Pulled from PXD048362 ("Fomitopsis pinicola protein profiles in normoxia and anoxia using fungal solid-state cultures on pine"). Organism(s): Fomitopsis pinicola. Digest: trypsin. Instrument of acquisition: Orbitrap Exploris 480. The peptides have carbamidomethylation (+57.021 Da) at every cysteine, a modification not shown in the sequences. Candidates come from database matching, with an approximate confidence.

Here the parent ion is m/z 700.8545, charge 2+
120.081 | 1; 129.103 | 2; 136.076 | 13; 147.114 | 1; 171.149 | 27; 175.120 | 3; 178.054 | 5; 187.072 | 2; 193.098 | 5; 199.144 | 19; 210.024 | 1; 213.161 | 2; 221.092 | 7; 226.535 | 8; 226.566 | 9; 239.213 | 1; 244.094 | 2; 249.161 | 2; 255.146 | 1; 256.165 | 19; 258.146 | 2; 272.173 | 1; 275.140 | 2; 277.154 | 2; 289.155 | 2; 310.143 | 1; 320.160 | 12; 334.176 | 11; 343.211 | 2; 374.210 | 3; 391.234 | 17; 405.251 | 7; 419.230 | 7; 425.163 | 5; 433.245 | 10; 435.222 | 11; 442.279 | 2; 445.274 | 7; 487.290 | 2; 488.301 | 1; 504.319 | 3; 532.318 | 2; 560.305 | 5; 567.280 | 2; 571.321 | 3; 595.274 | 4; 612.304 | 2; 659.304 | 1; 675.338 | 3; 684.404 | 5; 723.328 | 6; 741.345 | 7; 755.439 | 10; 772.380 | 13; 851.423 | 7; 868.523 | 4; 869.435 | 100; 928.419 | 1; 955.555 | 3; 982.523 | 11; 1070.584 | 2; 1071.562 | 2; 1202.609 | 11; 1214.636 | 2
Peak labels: y1+ +R = 175.120, y2+ +P = 272.173, y3+ +A = 343.211, y4+ +V = 442.279, y5+ +E = 571.321, y6+ +I = 684.404, y7+ +A = 755.439, y8+ +L = 868.523, y9+ +S = 955.555, y10+ +D = 1070.584, y12+ +GS = 1214.636, b2+ +AD = 187.072, b3+ +G = 244.094, y2-NH3+ = 255.146
Peptide call: ADGSDSLAIEVAPR (0.90)
PTMs: none
Share of listed intensity explained: 10%
Backbone bonds with an ion: 12 of 13
Protein: Diphosphomevalonate decarboxylase (FOMPIDRAFT_1140388, S8EHV4)
Precursor neutral mass: 1399.694 Da
Order not fixed by the main ion series: A1-D2